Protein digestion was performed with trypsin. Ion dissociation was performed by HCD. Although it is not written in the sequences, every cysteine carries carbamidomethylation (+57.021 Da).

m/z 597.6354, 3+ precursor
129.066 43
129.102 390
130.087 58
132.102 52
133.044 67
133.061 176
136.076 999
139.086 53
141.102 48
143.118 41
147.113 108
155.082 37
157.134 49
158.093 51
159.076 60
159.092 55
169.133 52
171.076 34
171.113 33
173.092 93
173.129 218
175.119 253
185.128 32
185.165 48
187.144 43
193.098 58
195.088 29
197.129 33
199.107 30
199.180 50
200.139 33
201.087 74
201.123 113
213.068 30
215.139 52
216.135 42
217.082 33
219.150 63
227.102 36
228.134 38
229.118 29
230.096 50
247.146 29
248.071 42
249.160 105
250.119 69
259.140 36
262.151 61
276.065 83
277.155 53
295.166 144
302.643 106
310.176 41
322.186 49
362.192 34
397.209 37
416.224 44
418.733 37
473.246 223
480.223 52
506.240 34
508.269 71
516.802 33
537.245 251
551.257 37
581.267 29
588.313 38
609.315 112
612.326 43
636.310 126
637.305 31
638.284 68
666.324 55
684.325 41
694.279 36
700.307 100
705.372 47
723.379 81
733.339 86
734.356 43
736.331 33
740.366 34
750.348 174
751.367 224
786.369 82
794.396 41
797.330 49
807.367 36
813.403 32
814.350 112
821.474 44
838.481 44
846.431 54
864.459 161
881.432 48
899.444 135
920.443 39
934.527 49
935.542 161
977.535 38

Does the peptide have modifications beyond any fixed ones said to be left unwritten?
Yes. The peptide carries the following: oxidation on M14.

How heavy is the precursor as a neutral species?
Applying (m/z − 1.00728) × 3 yields 1789.884 Da.

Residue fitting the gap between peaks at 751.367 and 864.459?
The step is 113.092; leucine or isoleucine (L/I) has residue mass 113.084 and matches it.

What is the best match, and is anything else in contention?
SLDQHGLLINYGGM(ox)TR
Estimated probability: 0.99
Also possible: none

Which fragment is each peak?
136.08 -> Y immonium, 158.09 -> y1-17, 173.13 -> a2, 175.12 -> y1, 201.12 -> b2, 259.14 -> y2-17, 416.22 -> y4-64, 473.25 -> y5-64, 480.22 -> y4, 537.25 -> y5, 581.27 -> b5, 636.31 -> y6-64, 638.28 -> b6, 700.31 -> y6, 723.38 -> a7, 750.35 -> y7-64, 751.37 -> b7, 797.33 -> y7-17, 814.35 -> y7, 864.46 -> b8, 977.54 -> b9

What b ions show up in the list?
b2, b5, b6, b7, b8 and b9.